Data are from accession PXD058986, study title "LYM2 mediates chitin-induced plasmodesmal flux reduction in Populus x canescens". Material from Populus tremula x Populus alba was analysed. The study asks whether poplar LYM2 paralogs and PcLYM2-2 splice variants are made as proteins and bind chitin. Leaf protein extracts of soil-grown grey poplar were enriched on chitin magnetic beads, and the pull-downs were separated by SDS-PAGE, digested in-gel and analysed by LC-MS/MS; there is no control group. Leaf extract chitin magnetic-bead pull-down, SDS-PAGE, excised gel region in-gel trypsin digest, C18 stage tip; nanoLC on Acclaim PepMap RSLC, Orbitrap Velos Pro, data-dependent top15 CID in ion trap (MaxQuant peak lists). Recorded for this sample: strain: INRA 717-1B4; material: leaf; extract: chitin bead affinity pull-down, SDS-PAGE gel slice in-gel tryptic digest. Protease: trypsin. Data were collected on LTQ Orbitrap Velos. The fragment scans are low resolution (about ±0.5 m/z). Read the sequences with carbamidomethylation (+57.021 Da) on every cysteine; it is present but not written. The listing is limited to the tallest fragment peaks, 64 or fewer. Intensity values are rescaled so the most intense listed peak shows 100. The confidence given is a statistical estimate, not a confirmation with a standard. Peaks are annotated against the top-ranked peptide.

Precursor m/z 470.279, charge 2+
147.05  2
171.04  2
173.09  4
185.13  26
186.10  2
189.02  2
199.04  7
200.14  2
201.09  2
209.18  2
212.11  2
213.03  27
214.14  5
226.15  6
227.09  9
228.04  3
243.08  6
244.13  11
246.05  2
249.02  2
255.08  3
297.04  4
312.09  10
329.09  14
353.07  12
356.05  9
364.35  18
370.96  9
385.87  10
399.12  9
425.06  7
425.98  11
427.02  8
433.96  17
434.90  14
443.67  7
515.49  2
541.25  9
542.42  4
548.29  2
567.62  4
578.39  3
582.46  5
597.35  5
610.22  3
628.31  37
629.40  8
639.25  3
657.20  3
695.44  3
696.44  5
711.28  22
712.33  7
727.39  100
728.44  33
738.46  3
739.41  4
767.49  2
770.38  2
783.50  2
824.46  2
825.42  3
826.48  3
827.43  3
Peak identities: 147.05 y1 +K, 244.13 y2 +P, 541.25 y5 +APE, 628.31 y6 +S, 727.39 y7 +V, 364.35 y7^2+, 826.48 y8 +V, 213.03 b2 +LV, 312.09 b3 +V, 399.12 b4 +S, 696.44 b7 +APE, 226.15 y2-H2O, 227.09 y2-NH3, 356.05 y3-NH3, 610.22 y6-H2O, 185.13 a2, 542.42 y5 isotope, 629.40 y6 isotope, 728.44 y7 isotope
Proposed peptide: LVVSAPEPK
Estimated confidence: 0.99
Modified residues: none; Formula: C43H74N10O13; Calculated mass: 938.5437 Da; Matched intensity: 58%; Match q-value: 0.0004; Precursor neutral mass: 938.543 Da